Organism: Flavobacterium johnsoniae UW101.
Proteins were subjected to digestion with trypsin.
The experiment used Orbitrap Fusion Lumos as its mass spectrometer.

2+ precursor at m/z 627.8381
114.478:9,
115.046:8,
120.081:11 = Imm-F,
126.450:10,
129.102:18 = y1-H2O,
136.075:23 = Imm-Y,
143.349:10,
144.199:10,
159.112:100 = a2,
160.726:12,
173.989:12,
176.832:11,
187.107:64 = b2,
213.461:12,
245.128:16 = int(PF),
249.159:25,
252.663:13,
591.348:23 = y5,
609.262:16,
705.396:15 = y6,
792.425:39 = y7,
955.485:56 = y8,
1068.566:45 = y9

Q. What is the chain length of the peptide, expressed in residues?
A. The peptide is 11 residues long.

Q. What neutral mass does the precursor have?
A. Taking the proton mass 1.00728 off the m/z and then multiplying by 2 gives 1253.662 Da.

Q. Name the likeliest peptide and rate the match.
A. SVLYSNPFISK - secure

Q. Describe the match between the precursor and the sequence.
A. From the calculated m/z, 627.8401, an error of -3.1 ppm follows.

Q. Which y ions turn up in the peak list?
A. y5, y6, y7, y8 and y9.

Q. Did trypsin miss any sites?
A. Count: 0.

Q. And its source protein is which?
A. Probable bifunctional phospholipid/glycerol acyltransferase and transporter (Fjoh_1078, A5FL02), residues 870 to 880.